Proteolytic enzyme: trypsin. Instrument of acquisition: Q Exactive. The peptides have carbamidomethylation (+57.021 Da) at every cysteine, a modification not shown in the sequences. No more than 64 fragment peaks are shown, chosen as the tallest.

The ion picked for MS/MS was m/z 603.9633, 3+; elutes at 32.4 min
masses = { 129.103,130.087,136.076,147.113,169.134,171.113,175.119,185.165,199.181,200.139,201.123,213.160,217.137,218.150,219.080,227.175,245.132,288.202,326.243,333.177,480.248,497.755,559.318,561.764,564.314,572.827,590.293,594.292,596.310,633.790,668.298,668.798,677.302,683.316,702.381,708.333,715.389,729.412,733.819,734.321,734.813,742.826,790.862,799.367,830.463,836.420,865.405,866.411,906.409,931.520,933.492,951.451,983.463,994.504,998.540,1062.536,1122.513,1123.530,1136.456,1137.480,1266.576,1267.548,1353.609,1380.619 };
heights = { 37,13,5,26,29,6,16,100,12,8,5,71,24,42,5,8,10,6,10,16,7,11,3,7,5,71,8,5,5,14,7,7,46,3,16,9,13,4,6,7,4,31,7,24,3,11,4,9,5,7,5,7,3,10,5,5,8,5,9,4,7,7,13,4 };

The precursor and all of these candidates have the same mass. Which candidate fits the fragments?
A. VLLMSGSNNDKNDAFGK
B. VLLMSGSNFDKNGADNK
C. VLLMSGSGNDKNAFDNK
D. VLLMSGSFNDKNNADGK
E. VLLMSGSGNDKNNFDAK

Best fit: E

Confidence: high
Peak labels: 129.103 (y1-H2O), 130.087 (y1-NH3), 147.113 (y1), 185.165 (a2), 199.181 (LL-CO internal), 200.139 (y2-H2O), 201.123 (y2-NH3), 213.160 (b2), 217.137 (LM-CO internal), 218.150 (y2), 219.080 (MS internal), 227.175 (LL internal), 245.132 (LM internal), 326.243 (b3), 333.177 (y3), 480.248 (y4), 561.764 (y10(2+)), 594.292 (y5), 633.790 (y12(2+)), 668.298 (y13-H2O(2+)), 668.798 (y13-NH3(2+)), 677.302 (y13(2+)), 708.333 (y6), 733.819 (y14-H2O(2+)), 734.321 (y14-NH3(2+)), 742.826 (y14(2+)), 790.862 (y15-NH3(2+)), 799.367 (y15(2+)), 836.420 (y7), 951.451 (y8), 1122.513 (y10), 1266.576 (y12), 1353.609 (y13)